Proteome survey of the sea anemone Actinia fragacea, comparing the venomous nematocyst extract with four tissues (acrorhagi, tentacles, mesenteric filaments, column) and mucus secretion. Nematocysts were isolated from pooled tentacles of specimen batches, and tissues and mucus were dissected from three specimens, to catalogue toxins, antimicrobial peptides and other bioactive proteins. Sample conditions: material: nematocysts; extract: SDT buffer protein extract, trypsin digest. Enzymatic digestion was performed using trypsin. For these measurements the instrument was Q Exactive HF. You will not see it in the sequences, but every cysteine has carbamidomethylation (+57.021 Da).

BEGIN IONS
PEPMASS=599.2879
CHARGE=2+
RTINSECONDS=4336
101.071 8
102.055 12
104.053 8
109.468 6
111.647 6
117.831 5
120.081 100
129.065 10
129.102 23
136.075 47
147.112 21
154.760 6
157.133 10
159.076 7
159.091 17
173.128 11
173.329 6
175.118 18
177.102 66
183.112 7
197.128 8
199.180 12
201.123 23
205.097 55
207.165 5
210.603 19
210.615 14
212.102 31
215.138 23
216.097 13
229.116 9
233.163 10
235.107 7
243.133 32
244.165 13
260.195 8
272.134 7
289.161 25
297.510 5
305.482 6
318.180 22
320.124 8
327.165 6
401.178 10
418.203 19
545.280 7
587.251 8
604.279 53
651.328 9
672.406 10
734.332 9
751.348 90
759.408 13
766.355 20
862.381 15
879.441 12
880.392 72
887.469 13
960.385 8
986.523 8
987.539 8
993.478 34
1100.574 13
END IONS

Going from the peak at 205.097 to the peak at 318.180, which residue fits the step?
Taking the difference yields 113.083, in agreement with leucine or isoleucine (L/I), residue mass 113.084.

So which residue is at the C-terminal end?
Arginine [R].

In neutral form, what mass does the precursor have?
That works out to 1196.561 Da: (m/z − 1.00728) × 2.

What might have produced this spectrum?
1. GFLEFWENR: 99%

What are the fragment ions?
immonium E 102.06
immonium F 120.08
immonium W 159.09
y1 175.12
a2 177.10
b2 205.10
LE-CO internal 215.14
LE internal 243.13
y2-NH3 272.13
y2 289.16
b3 318.18
y3-NH3 401.18
y3 418.20
y4-NH3 587.25
y4 604.28
y5 751.35
y6-H2O 862.38
y6 880.39
y7 993.48

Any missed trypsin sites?
None.

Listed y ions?
y1, y2, y3, y4, y5, y6 and y7.

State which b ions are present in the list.
b2 and b3.

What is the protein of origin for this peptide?
Uncharacterized protein LOC116304715 (LOC116304715, A0A6P8IW75, Actinia tenebrosa), residues 534 to 542.